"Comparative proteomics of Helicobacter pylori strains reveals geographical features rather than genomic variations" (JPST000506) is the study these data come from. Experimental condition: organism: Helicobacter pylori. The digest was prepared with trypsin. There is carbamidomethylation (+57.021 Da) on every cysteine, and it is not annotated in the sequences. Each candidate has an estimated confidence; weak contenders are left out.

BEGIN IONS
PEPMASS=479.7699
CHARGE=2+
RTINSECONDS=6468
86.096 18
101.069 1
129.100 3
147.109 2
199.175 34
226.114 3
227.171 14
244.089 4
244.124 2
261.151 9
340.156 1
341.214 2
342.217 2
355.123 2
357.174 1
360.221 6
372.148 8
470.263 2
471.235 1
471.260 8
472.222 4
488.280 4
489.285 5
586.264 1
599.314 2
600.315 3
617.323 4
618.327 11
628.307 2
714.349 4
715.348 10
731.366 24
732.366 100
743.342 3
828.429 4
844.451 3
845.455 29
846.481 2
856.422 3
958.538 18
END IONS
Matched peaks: 261.151 = y2+ | 360.221 = y3+ | 488.280 = y4+ | 617.323 = y5+ | 731.366 = y6+ | 844.451 = y7+ | 341.214 = b3+ | 470.263 = b4+ | 471.260 = y4-NH3+ | 599.314 = y5-H2O+ | 714.349 = y6-NH3+ | 357.174 = internal LNE | 372.148 = internal NEQ | 86.096 = imm. L/I | 101.069 = imm. Q | 600.315 = y5-H2O+ M+1 | 618.327 = y5+ M+1 | 715.348 = y6-NH3+ M+1 | 732.366 = y6+ M+1 | 845.455 = y7+ M+1
Leading candidate: LLNEQVNK selected as M+1, probability 90%; else KVNENLNK, probability 5%
More than one sequence is compatible with the scan.
Modifications: none | Cleavages seen: 6 of 7 | Measured neutral mass: 957.525 Da (M+1 peak) | Order not shown by the fragments: N7-K8